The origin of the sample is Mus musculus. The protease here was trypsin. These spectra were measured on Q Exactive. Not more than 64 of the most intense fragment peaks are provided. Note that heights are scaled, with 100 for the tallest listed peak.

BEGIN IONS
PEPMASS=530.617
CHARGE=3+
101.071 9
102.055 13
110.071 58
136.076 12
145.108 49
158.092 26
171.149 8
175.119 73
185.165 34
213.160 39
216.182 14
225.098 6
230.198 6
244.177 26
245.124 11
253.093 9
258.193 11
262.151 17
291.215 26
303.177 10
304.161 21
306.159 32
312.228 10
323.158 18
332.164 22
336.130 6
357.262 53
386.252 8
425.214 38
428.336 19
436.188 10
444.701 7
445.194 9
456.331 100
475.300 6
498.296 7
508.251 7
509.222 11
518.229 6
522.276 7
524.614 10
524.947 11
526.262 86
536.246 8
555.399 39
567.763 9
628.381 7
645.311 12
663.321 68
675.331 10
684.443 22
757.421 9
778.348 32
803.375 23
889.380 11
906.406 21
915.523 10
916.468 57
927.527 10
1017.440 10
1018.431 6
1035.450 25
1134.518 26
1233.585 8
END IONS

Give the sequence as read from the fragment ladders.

The neutral mass of the precursor (m/z 530.617, 3+) is 1588.829 Da.

Start at 19.018 (water plus a proton) and follow the y series from the C-terminus:
y1 175.119: +156.101 = R
y2 262.151: +87.032 = S
y3 425.214: +163.063 = Y
y4 526.262: +101.048 = T
y5 663.321: +137.059 = H
y6 778.348: +115.027 = D
y7 906.406: +128.058 = Q
y8 1035.450: +129.044 = E
y9 1134.518: +99.068 = V
y10 1233.585: +99.067 = V
Mass difference, last y ion to MH+: 356.25 = a mass that would fit L/I + V, after taking off the terminal +144.10

Start at 1.007 (a proton) and follow the b series from the N-terminus:
b1 244.177: +243.170 = V with the terminal +144.10
b2 357.262: +113.085 = L/I
b3 456.331: +99.069 = V
b4 555.399: +99.068 = V
b5 684.443: +129.044 = E
b7 927.527: +243.084 = a mass that would fit D + Q, or E + N, or G + W

The assignment is (itraq4)-VLVVEQDHTYSR, and calculation gives its mass as 1588.833 Da. The masses do not tell L from I, so that choice is not read from the ladders.

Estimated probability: 0.99
Peaks accounted for: b3 (456.331); y4 (526.262); y1 (175.119); y5 (663.321); immonium H (110.071); b2 (357.262); whole tag (145.108); b4 (555.399); int(LV) (213.160); y3 (425.214); int(LV-CO) (185.165); y6 (778.348); b1 (244.177); y9 (1134.518); y1-NH3 (158.092); y8 (1035.450); b5 (684.443); y5++ (332.164); y7 (906.406); a3 (428.336); y5-H2O++ (323.158); y2 (262.151); a1 (216.182); immonium E (102.055); y5-H2O (645.311); immonium Y (136.076); y2-NH3 (245.124); y8-H2O++ (509.222); p-NH3+++ (524.947); y7-NH3 (889.380); b7 (927.527); p-H2O+++ (524.614); y8-H2O (1017.440); int(LVV) (312.228); y9++ (567.763); immonium Q (101.071); y7-NH3++ (445.194); int(DH) (253.093); y10 (1233.585); y7-H2O++ (444.701); y4-H2O (508.251); y8-NH3 (1018.431); int(DH-CO) (225.098); y8++ (518.229)